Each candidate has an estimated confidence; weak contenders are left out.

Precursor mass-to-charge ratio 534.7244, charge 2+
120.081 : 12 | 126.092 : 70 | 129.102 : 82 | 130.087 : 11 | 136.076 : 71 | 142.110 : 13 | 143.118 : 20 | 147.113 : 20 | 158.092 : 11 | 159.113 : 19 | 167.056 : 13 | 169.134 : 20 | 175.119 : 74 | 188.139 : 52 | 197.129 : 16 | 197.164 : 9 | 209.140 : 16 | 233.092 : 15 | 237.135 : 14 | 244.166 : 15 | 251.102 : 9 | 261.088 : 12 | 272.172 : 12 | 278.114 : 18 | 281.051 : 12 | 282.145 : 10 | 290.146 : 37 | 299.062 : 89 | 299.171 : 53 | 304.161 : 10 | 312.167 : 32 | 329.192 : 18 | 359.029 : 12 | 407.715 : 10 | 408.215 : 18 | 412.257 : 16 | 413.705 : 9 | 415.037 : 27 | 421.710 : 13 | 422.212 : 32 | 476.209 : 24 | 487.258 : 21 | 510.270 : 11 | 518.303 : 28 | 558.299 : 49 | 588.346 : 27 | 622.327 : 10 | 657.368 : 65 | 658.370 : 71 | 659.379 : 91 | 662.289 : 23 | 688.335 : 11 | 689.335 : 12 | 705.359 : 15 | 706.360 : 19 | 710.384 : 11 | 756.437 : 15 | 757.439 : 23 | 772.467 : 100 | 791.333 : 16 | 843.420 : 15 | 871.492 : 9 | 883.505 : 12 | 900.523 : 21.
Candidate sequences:
1. YNEWADDR [0.99]
Monoisotopic mass: 1067.4308 Da | Mass error: +3.2 ppm | Intensity explained: 17% | Source protein: Pre-mRNA-splicing factor ATP-dependent RNA helicase PRP16 (DHX38, Q92620) | Position in protein: 274-281 | Neutral mass: 1067.434 Da
Peaks accounted for: 175.12 y(1) | 136.08 Imm-Y | 290.15 y(2) | 476.21 y(4) | 662.29 y(5) | 278.11 b(2) | 791.33 y(6) | 261.09 b(2)-NH3 | 158.09 y(1)-NH3
Further peaks fit a co-eluting peptide: KLDYGQHVVAGTPGR [z=3] - 329.19 y(3) | 558.30 y(6) | 657.37 y(7) | 705.36 b(6) | 756.44 y(8)

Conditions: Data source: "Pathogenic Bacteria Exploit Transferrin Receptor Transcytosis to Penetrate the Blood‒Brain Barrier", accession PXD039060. The sample under study is from Homo sapiens. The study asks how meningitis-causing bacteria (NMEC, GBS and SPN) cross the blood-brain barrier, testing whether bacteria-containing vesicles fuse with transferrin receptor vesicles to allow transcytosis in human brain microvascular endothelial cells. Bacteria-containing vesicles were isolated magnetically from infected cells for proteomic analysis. Sample details: strain: HBMEC (human brain microvascular endothelial cells). Proteins were proteolysed with trypsin. Fragmentation was carried out by HCD, with Q Exactive HF as the instrument.